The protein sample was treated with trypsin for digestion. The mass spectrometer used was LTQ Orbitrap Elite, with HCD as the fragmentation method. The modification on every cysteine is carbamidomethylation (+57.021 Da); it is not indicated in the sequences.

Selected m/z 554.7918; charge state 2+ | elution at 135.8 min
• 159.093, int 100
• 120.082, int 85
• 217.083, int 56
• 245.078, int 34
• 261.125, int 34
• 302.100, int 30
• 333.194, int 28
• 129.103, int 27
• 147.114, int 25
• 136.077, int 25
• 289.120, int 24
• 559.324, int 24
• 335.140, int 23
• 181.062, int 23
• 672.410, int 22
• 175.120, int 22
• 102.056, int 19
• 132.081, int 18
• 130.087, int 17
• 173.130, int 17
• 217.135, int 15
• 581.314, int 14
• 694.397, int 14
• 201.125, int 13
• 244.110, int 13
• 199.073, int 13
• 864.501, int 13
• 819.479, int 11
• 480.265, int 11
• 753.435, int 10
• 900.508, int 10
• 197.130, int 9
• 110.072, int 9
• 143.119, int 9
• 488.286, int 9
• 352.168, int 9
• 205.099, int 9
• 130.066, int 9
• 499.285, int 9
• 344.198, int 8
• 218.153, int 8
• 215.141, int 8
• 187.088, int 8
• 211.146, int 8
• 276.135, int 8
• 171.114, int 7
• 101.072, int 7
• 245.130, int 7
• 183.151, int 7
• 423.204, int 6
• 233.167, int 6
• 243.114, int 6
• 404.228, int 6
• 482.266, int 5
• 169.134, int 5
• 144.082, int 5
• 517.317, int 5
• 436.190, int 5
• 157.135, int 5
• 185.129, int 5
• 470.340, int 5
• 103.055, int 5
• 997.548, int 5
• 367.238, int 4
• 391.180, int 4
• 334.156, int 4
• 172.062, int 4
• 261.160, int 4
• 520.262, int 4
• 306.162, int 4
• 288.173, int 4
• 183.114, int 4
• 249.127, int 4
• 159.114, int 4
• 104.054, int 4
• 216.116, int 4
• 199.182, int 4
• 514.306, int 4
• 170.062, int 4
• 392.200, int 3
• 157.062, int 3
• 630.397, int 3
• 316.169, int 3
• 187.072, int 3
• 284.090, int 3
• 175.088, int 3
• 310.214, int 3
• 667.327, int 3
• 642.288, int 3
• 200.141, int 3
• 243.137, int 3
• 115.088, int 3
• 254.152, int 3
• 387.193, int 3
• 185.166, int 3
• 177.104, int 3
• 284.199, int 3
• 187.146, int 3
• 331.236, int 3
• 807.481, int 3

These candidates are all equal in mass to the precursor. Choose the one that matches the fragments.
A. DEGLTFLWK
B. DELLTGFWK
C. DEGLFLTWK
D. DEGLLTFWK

DEGLLTFWK (D). Matched b and y ions per candidate: 7 for A, 5 for B, 7 for C and 9 for D.

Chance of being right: 0.99
Fragment matches:
159.093: imm(W)
120.082: imm(F)
217.083: a2
245.078: b2
302.100: b3
333.194: y2
129.103: y1-H2O
147.114: y1
102.056: imm(E)
130.087: y1-NH3
581.314: y4
694.397: y5
864.501: y7
480.265: y3
316.169: y2-NH3
284.090: b3-H2O
284.199: internal GLL
807.481: y6